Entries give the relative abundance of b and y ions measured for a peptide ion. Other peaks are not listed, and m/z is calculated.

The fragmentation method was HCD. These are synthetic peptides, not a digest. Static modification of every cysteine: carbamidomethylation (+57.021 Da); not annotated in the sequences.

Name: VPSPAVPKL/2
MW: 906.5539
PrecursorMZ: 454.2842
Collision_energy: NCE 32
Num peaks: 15
132.102 5 y1
197.128 16 b2
260.197 9 y2
284.160 9 b3
312.708 65 y6²⁺
356.224 6 y7²⁺
357.250 100 y3
404.750 39 y8²⁺
452.250 31 b5
456.318 11 y4
527.355 8 y5
551.319 9 b6
624.408 51 y6
711.440 29 y7
808.493 16 y8

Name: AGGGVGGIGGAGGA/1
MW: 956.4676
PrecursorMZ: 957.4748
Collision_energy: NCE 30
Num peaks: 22
129.066 4 b2
147.076 5 y2
186.087 21 b3
204.098 11 y3
243.109 50 b4
332.156 23 y5
342.177 39 b5
389.178 36 y6
399.199 100 b6
456.220 9 b7
502.262 4 y7
559.283 51 y8
569.304 34 b8
616.305 45 y9
626.326 34 b9
683.347 5 b10
754.384 31 b11
772.395 9 y11
811.406 33 b12
829.416 17 y12
868.427 3 b13
886.438 7 y13

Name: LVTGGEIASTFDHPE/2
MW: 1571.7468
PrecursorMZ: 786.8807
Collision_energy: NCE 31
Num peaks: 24
148.060 2 y1
213.160 90 b2
245.113 33 y2
314.207 20 b3
371.229 4 b4
382.172 32 y3
428.250 4 b5
497.199 13 y4
508.738 1 y9²⁺
557.293 22 b6
644.267 16 y5
670.377 6 b7
680.804 9 y13²⁺
730.339 1 y14²⁺
741.414 2 b8
745.315 20 y6
832.347 60 y7
903.384 100 y8
1016.468 46 y9
1145.511 11 y10
1202.532 19 y11
1259.554 34 y12
1360.602 54 y13
1459.670 1 y14

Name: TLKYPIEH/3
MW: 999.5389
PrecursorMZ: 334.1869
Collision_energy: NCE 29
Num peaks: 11
156.077 100 y1
215.139 7 b2
248.132 22 y4²⁺
285.119 53 y2
343.234 4 b3
393.711 9 y6²⁺
398.203 24 y3
495.256 57 y4
506.297 23 b4
603.350 3 b5
658.320 30 y5

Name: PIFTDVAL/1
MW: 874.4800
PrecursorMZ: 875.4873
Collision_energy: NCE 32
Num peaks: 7
203.139 4 y2
211.144 66 b2
358.213 40 b3
459.260 21 b4
574.287 100 b5
673.356 23 b6
744.393 10 b7